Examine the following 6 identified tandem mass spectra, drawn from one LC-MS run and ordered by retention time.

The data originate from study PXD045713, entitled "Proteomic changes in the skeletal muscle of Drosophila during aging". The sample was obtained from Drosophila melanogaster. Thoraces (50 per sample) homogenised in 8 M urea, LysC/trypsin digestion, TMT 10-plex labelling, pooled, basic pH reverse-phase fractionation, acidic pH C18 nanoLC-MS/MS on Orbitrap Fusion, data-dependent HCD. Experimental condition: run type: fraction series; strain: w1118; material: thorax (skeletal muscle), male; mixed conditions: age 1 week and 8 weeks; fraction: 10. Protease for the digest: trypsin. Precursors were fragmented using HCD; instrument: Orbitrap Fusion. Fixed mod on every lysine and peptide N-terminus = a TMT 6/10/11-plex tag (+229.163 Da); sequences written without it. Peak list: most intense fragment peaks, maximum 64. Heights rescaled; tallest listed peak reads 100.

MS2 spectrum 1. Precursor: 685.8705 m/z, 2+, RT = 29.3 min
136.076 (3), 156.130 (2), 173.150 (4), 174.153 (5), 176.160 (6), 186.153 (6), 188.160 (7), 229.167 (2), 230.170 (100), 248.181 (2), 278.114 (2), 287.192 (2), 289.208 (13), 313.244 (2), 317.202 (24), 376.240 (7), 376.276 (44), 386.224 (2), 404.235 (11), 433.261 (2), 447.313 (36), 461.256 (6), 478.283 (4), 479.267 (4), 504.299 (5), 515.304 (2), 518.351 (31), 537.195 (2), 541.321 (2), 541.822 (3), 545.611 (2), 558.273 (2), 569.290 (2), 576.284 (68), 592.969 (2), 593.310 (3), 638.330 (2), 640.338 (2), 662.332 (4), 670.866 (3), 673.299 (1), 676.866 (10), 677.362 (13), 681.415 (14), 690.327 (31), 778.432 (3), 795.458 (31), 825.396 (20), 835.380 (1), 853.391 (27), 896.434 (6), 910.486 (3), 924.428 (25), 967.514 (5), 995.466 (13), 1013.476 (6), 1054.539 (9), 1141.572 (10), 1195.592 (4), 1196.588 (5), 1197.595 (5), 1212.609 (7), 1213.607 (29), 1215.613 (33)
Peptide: SSGDNYAAK (confidence 0.99)
Explained peaks:
| m/z | ion |
|---|---|
| 376.276 | y(1) |
| 447.313 | y(2) |
| 518.351 | y(3) |
| 681.415 | y(4) |
| 795.458 | y(5) |
| 910.486 | y(6) |
| 967.514 | y(7) |
| 1054.539 | y(8) |
| 317.202 | b(1) |
| 404.235 | b(2) |
| 461.256 | b(3) |
| 576.284 | b(4) |
| 690.327 | b(5) |
| 853.391 | b(6) |
| 924.428 | b(7) |
| 995.466 | b(8) |
| 778.432 | y(5)-NH3 |
| 386.224 | b(2)-H2O |
| 558.273 | b(4)-H2O |
| 673.299 | b(5)-NH3 |
| 835.380 | b(6)-H2O |
| 289.208 | a(1) |
| 376.240 | a(2) |
| 433.261 | a(3) |
| 662.332 | a(5) |
| 825.396 | a(6) |
| 896.434 | a(7) |
| 676.866 | prec-H2O^2+ |
| 677.362 | prec-NH3^2+ |
| 278.114 | int(NY) |
| 136.076 | Y immonium |
| 230.170 | cleaved tag |

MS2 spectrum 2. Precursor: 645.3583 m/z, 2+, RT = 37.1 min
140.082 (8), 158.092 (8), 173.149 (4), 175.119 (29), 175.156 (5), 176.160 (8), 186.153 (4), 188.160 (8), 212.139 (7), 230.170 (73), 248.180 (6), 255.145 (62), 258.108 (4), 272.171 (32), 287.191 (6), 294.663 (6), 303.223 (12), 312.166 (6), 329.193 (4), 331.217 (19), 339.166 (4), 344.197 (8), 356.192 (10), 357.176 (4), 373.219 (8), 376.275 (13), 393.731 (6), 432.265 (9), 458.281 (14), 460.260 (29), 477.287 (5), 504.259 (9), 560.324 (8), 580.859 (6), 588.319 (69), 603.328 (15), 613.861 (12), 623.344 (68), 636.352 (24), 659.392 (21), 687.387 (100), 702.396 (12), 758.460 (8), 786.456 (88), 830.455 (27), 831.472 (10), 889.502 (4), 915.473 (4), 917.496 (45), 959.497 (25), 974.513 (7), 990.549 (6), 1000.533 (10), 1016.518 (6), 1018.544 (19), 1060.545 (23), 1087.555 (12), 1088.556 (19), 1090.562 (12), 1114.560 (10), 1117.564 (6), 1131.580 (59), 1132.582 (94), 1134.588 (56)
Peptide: TEQVVMTPR (confidence 0.99)
Explained peaks:
| m/z | ion |
|---|---|
| 175.119 | y(1) |
| 272.171 | y(2) |
| 373.219 | y(3) |
| 504.259 | y(4) |
| 603.328 | y(5) |
| 702.396 | y(6) |
| 830.455 | y(7) |
| 959.497 | y(8) |
| 331.217 | b(1) |
| 460.260 | b(2) |
| 588.319 | b(3) |
| 687.387 | b(4) |
| 786.456 | b(5) |
| 917.496 | b(6) |
| 1018.544 | b(7) |
| 158.092 | y(1)-NH3 |
| 255.145 | y(2)-NH3 |
| 356.192 | y(3)-NH3 |
| 1000.533 | b(7)-H2O |
| 303.223 | a(1) |
| 432.265 | a(2) |
| 560.324 | a(3) |
| 659.392 | a(4) |
| 758.460 | a(5) |
| 889.502 | a(6) |
| 990.549 | a(7) |
| 636.352 | prec-H2O^2+ |
| 258.108 | int(EQ) |
| 339.166 | int(EQV-H2O) |
| 357.176 | int(EQV) |
| 230.170 | cleaved tag |

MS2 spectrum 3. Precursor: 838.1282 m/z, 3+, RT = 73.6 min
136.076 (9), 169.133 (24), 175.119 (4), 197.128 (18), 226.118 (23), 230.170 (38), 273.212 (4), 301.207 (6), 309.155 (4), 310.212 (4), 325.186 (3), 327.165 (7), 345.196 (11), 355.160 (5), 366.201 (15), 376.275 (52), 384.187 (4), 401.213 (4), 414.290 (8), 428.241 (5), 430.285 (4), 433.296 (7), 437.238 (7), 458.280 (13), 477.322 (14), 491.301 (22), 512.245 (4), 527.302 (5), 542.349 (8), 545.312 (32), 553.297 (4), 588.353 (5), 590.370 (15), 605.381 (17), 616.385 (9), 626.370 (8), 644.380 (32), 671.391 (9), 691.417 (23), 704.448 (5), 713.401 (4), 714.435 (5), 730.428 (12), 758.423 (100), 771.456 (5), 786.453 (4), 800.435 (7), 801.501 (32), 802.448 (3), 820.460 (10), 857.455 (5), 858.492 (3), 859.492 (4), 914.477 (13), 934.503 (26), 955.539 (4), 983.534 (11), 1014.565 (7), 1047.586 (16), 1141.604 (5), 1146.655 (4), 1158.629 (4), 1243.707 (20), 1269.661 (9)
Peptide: DLSVNPQTGQPVINETVDK (confidence 0.99)
Explained peaks:
| m/z | ion |
|---|---|
| 376.275 | y(1) |
| 491.301 | y(2) |
| 590.370 | y(3) |
| 691.417 | y(4) |
| 820.460 | y(5) |
| 934.503 | y(6) |
| 1047.586 | y(7) |
| 1146.655 | y(8) |
| 1243.707 | y(9) |
| 345.196 | b(1) |
| 458.280 | b(2) |
| 545.312 | b(3) |
| 644.380 | b(4) |
| 758.423 | b(5) |
| 983.534 | b(7) |
| 1141.604 | b(9) |
| 1269.661 | b(10) |
| 802.448 | y(5)-H2O |
| 527.302 | b(3)-H2O |
| 626.370 | b(4)-H2O |
| 430.285 | a(2) |
| 616.385 | a(4) |
| 730.428 | a(5) |
| 955.539 | a(7) |
| 169.133 | int(PV-CO) |
| 197.128 | int(PV) |
| 226.118 | int(PQ) |
| 309.155 | int(PQT-H2O) |
| 310.212 | int(PVI) |
| 325.186 | int(QPV) |
| 327.165 | int(PQT) |
| 384.187 | int(PQTG) |
| 512.245 | int(PQTGQ) |
| 553.297 | int(PVINE) |
| 230.170 | cleaved tag |

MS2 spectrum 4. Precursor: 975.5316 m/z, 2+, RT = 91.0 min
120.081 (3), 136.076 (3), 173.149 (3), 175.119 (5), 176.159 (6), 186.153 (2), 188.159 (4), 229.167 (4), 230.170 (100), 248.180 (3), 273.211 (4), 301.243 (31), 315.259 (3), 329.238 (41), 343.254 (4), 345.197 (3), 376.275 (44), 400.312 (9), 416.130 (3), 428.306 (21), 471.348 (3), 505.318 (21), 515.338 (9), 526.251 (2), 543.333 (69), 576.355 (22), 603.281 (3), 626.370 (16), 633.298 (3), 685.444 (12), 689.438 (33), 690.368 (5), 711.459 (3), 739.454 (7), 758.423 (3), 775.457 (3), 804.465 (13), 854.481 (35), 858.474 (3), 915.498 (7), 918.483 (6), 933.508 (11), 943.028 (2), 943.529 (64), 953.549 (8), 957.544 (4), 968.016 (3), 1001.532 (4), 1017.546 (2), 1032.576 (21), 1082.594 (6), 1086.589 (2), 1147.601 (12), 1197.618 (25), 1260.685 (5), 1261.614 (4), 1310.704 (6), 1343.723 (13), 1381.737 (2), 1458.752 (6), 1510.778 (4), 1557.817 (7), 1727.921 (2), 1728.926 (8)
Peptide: VVDM(+15.99)IDVEDIAEK (confidence 0.99)
Explained peaks:
| m/z | ion |
|---|---|
| 376.275 | y(1) |
| 505.318 | y(2) |
| 576.355 | y(3) |
| 689.438 | y(4) |
| 804.465 | y(5) |
| 933.508 | y(6) |
| 1032.576 | y(7) |
| 1147.601 | y(8) |
| 1260.685 | y(9) |
| 329.238 | b(1) |
| 428.306 | b(2) |
| 543.333 | b(3) |
| 690.368 | b(4) |
| 918.483 | b(6) |
| 1017.546 | b(7) |
| 1261.614 | b(9) |
| 915.498 | y(6)-H2O |
| 1343.723 | y(10)-CH4SO |
| 1458.752 | y(11)-CH4SO |
| 1557.817 | y(12)-CH4SO |
| 626.370 | b(4)-CH4SO |
| 739.454 | b(5)-CH4SO |
| 854.481 | b(6)-CH4SO |
| 953.549 | b(7)-CH4SO |
| 1082.594 | b(8)-CH4SO |
| 1197.618 | b(9)-CH4SO |
| 1310.704 | b(10)-CH4SO |
| 1381.737 | b(11)-CH4SO |
| 1510.778 | b(12)-CH4SO |
| 301.243 | a(1) |
| 400.312 | a(2) |
| 515.338 | a(3) |
| 943.529 | prec-CH4SO^2+ |
| 230.170 | cleaved tag |

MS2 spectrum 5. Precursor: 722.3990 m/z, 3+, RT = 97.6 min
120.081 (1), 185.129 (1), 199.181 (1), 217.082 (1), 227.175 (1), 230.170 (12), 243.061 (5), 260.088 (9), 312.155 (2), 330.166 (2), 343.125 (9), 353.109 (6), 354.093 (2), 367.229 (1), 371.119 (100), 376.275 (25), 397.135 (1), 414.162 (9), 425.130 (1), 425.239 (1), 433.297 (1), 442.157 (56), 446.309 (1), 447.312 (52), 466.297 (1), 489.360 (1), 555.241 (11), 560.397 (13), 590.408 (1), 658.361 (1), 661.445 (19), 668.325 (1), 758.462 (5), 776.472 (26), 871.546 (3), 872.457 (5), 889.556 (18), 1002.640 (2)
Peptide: LEEGVDPASFTAETLK (confidence 0.90)
Explained peaks:
| m/z | ion |
|---|---|
| 376.275 | y(1) |
| 489.360 | y(2) |
| 590.408 | y(3) |
| 658.361 | b(4) |
| 872.457 | b(6) |
| 120.081 | F immonium |
| 230.170 | cleaved tag |

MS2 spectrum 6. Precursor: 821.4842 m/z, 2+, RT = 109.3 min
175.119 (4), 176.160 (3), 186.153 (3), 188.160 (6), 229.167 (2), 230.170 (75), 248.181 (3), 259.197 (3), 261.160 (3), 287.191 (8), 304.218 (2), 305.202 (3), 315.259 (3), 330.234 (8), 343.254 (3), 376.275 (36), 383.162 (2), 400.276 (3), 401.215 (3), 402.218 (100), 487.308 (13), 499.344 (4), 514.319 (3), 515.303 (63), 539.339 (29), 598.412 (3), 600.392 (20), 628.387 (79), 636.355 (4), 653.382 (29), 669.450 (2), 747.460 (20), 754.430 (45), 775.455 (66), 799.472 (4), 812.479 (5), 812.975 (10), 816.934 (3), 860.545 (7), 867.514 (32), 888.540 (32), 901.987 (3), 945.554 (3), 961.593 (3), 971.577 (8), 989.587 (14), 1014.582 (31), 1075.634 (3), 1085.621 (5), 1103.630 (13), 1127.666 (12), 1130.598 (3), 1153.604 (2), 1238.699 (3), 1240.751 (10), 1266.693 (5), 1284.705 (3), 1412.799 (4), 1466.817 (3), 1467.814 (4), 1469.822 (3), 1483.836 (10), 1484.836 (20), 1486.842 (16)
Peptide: GDLLFLTNYK (confidence 0.99)
Explained peaks:
| m/z | ion |
|---|---|
| 376.275 | y(1) |
| 539.339 | y(2) |
| 653.382 | y(3) |
| 754.430 | y(4) |
| 867.514 | y(5) |
| 1014.582 | y(6) |
| 1127.666 | y(7) |
| 1240.751 | y(8) |
| 287.191 | b(1) |
| 402.218 | b(2) |
| 515.303 | b(3) |
| 628.387 | b(4) |
| 775.455 | b(5) |
| 888.540 | b(6) |
| 989.587 | b(7) |
| 1103.630 | b(8) |
| 1266.693 | b(9) |
| 636.355 | y(3)-NH3 |
| 971.577 | b(7)-H2O |
| 1085.621 | b(8)-H2O |
| 259.197 | a(1) |
| 487.308 | a(3) |
| 600.392 | a(4) |
| 747.460 | a(5) |
| 860.545 | a(6) |
| 961.593 | a(7) |
| 1075.634 | a(8) |
| 1238.699 | a(9) |
| 812.479 | prec-H2O^2+ |
| 812.975 | prec-NH3^2+ |
| 261.160 | int(LF) |
| 230.170 | cleaved tag |